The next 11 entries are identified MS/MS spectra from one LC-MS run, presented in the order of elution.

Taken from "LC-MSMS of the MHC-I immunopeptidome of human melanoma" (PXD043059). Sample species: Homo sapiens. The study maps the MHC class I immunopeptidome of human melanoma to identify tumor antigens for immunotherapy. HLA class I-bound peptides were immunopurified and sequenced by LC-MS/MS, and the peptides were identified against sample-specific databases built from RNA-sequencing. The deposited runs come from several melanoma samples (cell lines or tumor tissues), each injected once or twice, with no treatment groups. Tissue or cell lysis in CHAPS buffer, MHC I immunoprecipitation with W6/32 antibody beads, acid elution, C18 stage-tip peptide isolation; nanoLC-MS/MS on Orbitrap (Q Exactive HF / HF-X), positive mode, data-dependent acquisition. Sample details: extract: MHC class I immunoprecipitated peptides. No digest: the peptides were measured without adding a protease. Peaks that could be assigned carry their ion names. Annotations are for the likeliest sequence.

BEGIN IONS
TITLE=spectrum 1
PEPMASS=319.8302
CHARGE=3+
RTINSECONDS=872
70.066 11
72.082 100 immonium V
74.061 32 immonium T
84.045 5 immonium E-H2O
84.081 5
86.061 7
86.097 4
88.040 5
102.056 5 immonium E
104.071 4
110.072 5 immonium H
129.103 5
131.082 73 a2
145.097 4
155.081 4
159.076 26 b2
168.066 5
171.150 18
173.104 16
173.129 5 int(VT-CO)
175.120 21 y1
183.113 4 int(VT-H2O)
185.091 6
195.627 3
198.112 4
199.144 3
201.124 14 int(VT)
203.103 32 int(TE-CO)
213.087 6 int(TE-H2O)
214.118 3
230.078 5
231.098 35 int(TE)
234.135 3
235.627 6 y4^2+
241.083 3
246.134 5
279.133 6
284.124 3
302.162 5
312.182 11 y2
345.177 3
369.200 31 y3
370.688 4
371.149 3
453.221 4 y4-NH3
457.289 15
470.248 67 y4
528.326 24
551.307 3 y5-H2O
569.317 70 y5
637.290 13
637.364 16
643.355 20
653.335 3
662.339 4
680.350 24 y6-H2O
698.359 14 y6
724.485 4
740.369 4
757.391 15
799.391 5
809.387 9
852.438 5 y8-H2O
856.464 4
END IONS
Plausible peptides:
  SATEVTGHR | 99%
Share of listed intensity explained: 68%

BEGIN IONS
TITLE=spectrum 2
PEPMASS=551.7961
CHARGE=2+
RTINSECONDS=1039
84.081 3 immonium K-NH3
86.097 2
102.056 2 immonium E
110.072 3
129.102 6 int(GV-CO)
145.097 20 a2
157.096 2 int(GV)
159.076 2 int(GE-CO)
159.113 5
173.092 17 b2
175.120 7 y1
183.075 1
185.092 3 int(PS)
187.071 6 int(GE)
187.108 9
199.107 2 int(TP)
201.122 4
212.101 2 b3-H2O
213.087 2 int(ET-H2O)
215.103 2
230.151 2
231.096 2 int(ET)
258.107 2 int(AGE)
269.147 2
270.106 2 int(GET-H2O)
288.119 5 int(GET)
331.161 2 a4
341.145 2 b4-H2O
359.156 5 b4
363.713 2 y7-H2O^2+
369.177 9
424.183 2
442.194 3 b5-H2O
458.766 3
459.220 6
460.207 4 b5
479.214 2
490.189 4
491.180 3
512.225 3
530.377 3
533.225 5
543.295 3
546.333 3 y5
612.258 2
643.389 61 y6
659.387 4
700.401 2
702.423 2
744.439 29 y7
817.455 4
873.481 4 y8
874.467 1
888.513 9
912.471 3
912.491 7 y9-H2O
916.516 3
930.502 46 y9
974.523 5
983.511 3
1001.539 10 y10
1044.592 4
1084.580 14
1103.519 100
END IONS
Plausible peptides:
  TAGETPSGVKR | 99%
Share of listed intensity explained: 53%

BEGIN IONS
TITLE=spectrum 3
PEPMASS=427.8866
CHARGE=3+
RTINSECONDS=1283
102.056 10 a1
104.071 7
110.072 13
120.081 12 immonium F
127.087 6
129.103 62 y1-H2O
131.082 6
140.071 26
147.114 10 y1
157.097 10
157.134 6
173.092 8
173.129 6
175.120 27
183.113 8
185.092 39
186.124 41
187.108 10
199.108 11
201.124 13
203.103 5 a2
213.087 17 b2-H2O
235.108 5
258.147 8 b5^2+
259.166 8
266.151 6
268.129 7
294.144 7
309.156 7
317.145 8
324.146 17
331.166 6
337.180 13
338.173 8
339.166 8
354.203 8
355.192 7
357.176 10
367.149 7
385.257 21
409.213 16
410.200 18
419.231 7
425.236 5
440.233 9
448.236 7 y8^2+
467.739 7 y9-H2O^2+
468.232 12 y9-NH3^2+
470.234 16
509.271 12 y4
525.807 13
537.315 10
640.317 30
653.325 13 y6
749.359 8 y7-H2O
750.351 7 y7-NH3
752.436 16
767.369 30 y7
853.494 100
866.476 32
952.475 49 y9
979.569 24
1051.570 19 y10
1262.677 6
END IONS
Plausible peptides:
  ETVGKNGSSFQK | 99%
Share of listed intensity explained: 29%

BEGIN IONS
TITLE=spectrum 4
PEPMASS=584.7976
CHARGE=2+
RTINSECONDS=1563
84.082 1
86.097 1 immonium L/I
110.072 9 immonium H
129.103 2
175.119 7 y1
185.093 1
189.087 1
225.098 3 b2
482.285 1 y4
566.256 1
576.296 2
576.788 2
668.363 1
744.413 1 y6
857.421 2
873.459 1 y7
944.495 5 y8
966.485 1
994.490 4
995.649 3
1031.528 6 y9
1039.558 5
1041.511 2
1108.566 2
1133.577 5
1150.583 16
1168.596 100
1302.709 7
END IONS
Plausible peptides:
  HSAEYVGHLR | 99%
Share of listed intensity explained: 18%

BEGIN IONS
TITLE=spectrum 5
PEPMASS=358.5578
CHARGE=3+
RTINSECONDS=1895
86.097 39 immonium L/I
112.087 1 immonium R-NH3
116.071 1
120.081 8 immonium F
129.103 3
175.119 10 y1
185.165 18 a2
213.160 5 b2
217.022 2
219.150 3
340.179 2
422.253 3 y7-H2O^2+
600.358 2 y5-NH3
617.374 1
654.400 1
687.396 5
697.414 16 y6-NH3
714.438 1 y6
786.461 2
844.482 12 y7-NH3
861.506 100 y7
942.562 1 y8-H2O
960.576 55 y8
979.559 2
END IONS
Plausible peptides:
  IVFPSRAKR | 99%
Share of listed intensity explained: 92%

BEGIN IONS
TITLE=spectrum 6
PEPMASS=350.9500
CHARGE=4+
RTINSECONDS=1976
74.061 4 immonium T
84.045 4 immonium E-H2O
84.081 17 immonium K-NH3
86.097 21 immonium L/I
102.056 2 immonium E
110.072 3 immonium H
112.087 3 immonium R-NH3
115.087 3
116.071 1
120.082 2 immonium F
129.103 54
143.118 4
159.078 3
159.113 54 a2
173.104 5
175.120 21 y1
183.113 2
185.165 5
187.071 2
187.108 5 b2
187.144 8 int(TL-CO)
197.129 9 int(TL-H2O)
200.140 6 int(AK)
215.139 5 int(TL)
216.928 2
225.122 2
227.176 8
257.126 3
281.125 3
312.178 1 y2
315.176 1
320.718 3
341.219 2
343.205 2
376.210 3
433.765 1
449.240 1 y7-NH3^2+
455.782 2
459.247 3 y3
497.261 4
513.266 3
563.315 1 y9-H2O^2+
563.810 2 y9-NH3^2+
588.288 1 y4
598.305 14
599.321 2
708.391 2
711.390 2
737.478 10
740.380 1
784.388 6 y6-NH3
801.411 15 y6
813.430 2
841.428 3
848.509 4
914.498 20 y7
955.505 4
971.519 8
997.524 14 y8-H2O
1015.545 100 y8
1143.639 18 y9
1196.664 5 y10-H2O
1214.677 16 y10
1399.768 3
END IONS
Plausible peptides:
  SVAKTLGREFHR | 99%
Share of listed intensity explained: 68%

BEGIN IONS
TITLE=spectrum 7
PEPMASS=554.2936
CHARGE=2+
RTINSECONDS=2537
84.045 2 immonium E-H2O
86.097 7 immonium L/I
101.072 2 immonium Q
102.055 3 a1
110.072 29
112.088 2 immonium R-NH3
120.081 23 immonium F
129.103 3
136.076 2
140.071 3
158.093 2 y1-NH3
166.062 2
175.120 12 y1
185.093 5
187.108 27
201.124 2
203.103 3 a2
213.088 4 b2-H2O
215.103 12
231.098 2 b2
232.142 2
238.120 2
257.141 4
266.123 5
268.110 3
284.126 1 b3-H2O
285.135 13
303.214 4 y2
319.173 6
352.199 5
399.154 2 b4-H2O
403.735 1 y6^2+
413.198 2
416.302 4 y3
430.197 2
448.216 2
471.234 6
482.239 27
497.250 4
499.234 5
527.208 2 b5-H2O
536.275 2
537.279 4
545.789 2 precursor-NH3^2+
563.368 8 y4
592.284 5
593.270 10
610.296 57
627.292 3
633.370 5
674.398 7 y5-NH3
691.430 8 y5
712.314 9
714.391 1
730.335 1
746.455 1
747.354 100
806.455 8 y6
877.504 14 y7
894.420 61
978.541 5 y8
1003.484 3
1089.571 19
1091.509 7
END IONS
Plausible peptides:
  ETADQFLKR | 99%
Share of listed intensity explained: 22%
Likely co-fragmented peptide: DVFHQYSGR, charge 2, m/z 554.76; its peaks: b2 215.103, y2 232.142, y3 319.173, y4 482.239, b4 499.234, y5 610.296, b5 627.292, y6 747.354, y7 894.420

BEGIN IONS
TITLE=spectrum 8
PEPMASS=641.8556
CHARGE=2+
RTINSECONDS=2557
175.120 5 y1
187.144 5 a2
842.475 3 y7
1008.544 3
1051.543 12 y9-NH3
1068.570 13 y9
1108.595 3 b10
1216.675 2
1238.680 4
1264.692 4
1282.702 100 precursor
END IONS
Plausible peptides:
  TIPEAFRGVHR | 90%
Share of listed intensity explained: 92%

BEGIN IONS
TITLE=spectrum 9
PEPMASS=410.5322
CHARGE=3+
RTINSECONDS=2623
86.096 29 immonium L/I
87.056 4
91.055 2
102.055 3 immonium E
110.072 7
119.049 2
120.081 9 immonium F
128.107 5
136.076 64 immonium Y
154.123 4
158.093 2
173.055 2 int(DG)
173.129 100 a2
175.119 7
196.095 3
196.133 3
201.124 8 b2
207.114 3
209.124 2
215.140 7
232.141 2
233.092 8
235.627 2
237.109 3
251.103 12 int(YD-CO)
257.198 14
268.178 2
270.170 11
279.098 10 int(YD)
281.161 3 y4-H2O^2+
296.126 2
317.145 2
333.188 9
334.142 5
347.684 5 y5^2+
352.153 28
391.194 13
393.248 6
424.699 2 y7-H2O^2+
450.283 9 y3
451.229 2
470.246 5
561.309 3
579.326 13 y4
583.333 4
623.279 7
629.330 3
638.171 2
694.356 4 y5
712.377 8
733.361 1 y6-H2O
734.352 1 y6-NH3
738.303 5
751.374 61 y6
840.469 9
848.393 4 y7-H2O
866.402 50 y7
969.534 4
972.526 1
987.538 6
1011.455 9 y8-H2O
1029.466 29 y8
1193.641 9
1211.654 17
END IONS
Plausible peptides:
  SIYDGDEFRK | 99%
Share of listed intensity explained: 64%
Likely co-fragmented peptide: ELFKELHTGR, charge 3, m/z 410.56; its peaks: y1 175.119, y2 232.141, y3 333.188, y4 470.246, y5 583.333, y6 712.377, y7 840.469, y8 987.538

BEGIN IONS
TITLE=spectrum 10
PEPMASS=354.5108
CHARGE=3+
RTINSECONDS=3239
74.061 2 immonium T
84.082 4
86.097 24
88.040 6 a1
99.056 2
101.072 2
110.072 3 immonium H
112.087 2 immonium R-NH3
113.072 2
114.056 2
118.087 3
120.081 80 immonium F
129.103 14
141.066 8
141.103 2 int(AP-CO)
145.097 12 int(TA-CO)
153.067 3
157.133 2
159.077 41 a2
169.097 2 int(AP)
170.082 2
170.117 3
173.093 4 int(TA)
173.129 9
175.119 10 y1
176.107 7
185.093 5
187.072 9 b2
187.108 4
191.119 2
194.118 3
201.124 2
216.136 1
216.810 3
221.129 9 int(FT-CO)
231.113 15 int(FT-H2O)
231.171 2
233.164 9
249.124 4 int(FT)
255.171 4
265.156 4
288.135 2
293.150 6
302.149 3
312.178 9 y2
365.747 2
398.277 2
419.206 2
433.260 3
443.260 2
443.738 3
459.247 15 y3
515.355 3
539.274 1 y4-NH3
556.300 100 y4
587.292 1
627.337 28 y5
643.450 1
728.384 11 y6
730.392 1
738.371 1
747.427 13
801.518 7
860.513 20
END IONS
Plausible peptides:
  DAFTAPFHR | 99%
Share of listed intensity explained: 65%

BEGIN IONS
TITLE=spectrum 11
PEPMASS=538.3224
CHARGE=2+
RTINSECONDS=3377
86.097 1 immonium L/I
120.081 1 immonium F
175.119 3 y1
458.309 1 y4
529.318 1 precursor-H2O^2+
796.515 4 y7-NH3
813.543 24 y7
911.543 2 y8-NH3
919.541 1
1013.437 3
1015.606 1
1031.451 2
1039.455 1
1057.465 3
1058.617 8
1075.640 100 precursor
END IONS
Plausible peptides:
  FDAKRLIGR | 90%
Share of listed intensity explained: 88%